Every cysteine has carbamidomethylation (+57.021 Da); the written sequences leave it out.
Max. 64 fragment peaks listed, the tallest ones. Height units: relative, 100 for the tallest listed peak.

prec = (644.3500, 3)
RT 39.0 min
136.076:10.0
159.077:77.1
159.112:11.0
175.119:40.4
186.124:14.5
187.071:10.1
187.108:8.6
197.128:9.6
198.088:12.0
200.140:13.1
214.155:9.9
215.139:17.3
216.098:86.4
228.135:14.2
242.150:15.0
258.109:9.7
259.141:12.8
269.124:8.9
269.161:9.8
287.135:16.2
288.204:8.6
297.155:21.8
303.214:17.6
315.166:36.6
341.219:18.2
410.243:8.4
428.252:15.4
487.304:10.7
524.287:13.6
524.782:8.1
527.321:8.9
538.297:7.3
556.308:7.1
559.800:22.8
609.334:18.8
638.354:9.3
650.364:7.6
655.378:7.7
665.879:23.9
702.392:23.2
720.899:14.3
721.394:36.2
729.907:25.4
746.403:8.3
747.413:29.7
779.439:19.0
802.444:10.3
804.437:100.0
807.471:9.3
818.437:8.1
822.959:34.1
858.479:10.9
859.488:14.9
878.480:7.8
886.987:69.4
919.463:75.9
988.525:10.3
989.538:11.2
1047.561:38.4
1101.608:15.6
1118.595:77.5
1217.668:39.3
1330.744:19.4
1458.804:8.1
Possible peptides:
- SAGASVQLVAKDGPYAQLR (prob. 99%)
Mods: none | Formula: C84H139N25O27 | Explained intensity: 81% | Bond coverage: 16 of 18 | Protein: Large ribosomal subunit protein uL2 (rplB, Q0RRR8) | Location: 157-175 | Species: Frankia alni | Order not fixed by the main ion series: S1-A2, A16-Q17
Matched peaks: 136.076 -> imm Y, 159.077 -> b2, 159.112 -> internal SV-CO, 175.119 -> y1, 187.108 -> internal SV, 198.088 -> b3-H2O, 200.140 -> internal AK, 214.155 -> internal QL-CO, 216.098 -> b3, 228.135 -> internal VQ, 242.150 -> internal QL, 259.141 -> a4, 269.124 -> b4-H2O, 287.135 -> b4, 288.204 -> y2, 297.155 -> internal SVQ-H2O, 315.166 -> internal SVQ, 341.219 -> internal VQL, 487.304 -> y4, 524.287 -> y9++, 559.800 -> y10++, 609.334 -> y11++, 638.354 -> precursor-H2O+++, 650.364 -> y5, 665.879 -> y12++, 720.899 -> y13-H2O++, 721.394 -> y13-NH3++, 729.907 -> y13++, 747.413 -> y6, 779.439 -> y14++, 804.437 -> y7, 822.959 -> y15++, 858.479 -> y16++, 878.480 -> y17-NH3++, 886.987 -> y17++, 919.463 -> y8, 1047.561 -> y9, 1118.595 -> y10, 1217.668 -> y11, 1330.744 -> y12, 1458.804 -> y13
Likely interfering peptide: GKLEIELTVER/2 at m/z 643.87, with 186.124 -> b2, 428.252 -> b4, 746.403 -> y6, 859.488 -> y7, 988.525 -> y8

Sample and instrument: Sample origin: Frankia alni ACN14a. enzyme=trypsin. Instrument of acquisition: Q Exactive.